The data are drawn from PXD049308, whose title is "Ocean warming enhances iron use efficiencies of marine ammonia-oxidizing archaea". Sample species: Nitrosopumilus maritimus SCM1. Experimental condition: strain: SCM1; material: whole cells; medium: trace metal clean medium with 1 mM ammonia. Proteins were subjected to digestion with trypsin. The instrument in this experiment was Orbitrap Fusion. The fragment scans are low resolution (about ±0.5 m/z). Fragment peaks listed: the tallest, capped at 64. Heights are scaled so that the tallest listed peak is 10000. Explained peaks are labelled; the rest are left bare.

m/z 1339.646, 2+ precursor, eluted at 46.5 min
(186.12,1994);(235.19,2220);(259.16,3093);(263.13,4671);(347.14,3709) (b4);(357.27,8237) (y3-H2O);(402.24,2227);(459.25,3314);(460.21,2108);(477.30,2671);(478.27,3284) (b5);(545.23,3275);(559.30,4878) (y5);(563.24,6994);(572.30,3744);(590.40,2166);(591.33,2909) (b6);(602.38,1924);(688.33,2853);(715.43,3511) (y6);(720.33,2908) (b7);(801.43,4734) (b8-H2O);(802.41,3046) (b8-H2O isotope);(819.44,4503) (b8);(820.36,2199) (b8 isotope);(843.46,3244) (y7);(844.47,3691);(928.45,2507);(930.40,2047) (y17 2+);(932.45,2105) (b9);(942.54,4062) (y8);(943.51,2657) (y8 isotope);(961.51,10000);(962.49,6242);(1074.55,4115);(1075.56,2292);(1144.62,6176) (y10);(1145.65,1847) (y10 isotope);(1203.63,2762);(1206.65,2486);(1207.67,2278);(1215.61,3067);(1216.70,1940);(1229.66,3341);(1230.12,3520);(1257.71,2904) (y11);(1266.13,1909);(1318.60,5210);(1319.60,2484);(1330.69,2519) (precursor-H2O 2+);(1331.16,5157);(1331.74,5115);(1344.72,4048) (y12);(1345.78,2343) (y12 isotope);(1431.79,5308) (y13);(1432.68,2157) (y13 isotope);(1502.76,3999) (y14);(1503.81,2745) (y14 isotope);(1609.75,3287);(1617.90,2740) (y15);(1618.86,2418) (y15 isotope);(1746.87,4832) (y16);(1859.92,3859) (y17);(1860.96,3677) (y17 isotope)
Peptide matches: {"GSMAMIEVLEDASSLSDVQRPSNNK": "99%"}
PTMs: none | Backbone bonds with an ion: 16 of 24 | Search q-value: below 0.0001 | Taxon: Nitrosopumilus maritimus | Neutral mass: 2677.277 Da | Order not fixed by the main ion series: G1-A4, S16-D17, P21-K25